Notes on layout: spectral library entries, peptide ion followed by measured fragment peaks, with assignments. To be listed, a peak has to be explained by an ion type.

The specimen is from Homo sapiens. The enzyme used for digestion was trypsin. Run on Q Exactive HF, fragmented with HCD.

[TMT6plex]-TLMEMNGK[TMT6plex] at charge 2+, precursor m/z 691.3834
230.170 100 cleaved tag
303.223 7 a1+
331.218 13 b1+
376.276 42 y1+
433.297 7 y2+
444.302 10 b2+
547.341 6 y3+
575.343 5 b3+
678.381 5 y4+
704.385 11 b4+
807.421 4 y5+
835.426 4 b5+
938.464 5 y6+
Match probability: 0.99

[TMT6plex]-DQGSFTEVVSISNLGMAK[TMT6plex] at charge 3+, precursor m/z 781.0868
120.081 29 immonium F
173.129 15 internal SI-CO
201.123 12 internal SI
202.082 8 internal SN
213.087 7 internal TE-H2O
230.170 44 cleaved tag
231.098 7 internal TE
345.197 10 b1+
376.276 51 y1+
447.313 43 y2+
473.256 8 b2+
530.278 12 b3+
578.354 17 y3+
599.299 9 b4-H2O+
617.309 32 b4+
635.375 73 y4+
736.383 8 a5+
748.459 13 y5+
764.378 32 b5+
847.415 23 b6-H2O+
862.502 8 y6+
865.425 21 b6+
949.534 14 y7+
966.473 11 a7+
976.458 10 b7-H2O+
994.468 100 b7+
1093.537 31 b8+
1192.605 9 b9+
1261.626 15 b10-H2O+
Match probability: 0.99

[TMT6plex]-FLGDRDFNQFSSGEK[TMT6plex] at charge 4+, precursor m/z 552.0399
120.081 100 immonium F
230.170 71 cleaved tag
376.276 56 y1+
377.239 19 b1+
467.253 23 b6++
505.318 10 y2+
540.787 8 b7++
562.340 19 y3+
597.809 21 b8++
649.374 17 y4+
661.838 16 b9++
662.371 10 b4+
736.404 12 y5+
916.473 9 b6-NH3+
Match probability: 0.99